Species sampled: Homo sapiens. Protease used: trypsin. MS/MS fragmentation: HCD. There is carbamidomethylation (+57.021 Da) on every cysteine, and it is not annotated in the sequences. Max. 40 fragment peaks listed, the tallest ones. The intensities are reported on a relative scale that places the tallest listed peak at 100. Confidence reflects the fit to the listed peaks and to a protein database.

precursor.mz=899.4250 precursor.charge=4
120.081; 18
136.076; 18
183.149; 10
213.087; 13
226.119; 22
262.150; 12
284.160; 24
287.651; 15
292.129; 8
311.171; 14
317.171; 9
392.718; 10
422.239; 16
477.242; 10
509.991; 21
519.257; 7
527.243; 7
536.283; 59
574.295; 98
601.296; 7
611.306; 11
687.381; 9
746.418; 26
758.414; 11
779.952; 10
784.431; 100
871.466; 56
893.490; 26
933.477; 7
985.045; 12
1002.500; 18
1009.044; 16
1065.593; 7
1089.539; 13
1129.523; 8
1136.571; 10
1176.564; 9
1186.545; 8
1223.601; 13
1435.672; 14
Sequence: PQPVNPLFQDSPDLGLDYYSGDSSMSPLPSQSR, 0.99
Formula: C157H236N40O55S
Precursor error: +2.5 ppm
Intensity explained: 81%
Backbone bonds with an ion: 17 of 32
Protein: Transcription factor Gibbin (AHDC1, Q5TGY3)
Species: Homo sapiens
Precursor neutral mass: 3593.671 Da
Order not shown by the fragments: P1-Q2, P3-V4, P6-L7, Q9-D10, P12-D13, L14-D22, S30-Q31, S32-R33
Assigned peaks: y2 (262.150) | y4 (477.242) | y5 (574.295) | y5 2+ (287.651) | y6 (687.381) | y7 (784.431) | y7 2+ (392.718) | y8 (871.466) | y9 (1002.500) | y10 (1089.539) | y11 (1176.564) | y22 2+ (1186.545) | b2 (226.119) | b4 (422.239) | b5 (536.283) | b7 (746.418) | b8 (893.490) | b10 (1136.571) | b11 (1223.601) | b13 (1435.672) | b5-NH3 (519.257) | internal-PD (213.087) | internal-PVN (311.171) | internal-PLFQD (601.296) | internal-PDLGLD (611.306) | immonium F (120.081) | immonium Y (136.076)